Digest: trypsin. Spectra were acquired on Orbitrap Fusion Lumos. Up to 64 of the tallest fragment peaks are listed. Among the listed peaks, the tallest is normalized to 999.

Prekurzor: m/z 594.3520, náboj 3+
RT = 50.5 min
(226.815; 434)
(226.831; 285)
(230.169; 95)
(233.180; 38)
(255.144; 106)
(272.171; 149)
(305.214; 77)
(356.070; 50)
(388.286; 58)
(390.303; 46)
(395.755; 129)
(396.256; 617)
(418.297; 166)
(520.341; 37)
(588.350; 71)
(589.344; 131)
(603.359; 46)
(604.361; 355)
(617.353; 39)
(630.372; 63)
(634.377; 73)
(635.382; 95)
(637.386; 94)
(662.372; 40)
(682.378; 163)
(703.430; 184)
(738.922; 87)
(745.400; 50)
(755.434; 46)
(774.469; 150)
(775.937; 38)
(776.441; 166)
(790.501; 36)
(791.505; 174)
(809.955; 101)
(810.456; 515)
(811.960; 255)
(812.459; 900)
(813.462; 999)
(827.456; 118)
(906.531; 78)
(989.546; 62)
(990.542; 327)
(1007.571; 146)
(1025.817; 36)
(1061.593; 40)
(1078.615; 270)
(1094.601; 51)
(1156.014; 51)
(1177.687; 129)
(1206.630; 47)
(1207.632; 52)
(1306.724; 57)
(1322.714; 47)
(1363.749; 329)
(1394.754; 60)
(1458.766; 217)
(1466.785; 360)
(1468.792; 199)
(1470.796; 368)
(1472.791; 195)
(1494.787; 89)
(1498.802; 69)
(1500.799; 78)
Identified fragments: 272.171 (y2) | 791.505 (y4) | 396.256 (y4++) | 906.531 (y5) | 1007.571 (y6) | 1078.615 (y7) | 1177.687 (y8) | 589.344 (y8++) | 1306.724 (y9) | 1363.749 (y10) | 682.378 (y10++) | 418.297 (b1) | 604.361 (b3) | 703.430 (b4) | 774.469 (b5) | 990.542 (b7) | 755.434 (b9++) | 255.144 (y2-NH3) | 1061.593 (y7-NH3) | 390.303 (a1) | 588.350 (parent-H2O+++) | 305.214 (tag ion)
Call: (+304.21)-LGEVATDSK(+304.21)PR [very strong, 99%]
Mods: a TMTpro tag on the N-terminus and a TMTpro tag on K9; Elemental formula: C65[13C]14H135N17[15N]4O24; Calculated monoisotopic mass: 1780.0340 Da; Explained intensity: 36%; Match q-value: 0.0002; Measured neutral mass: 1780.034 Da; Residues the ladder does not order: S8-K9, P10-R11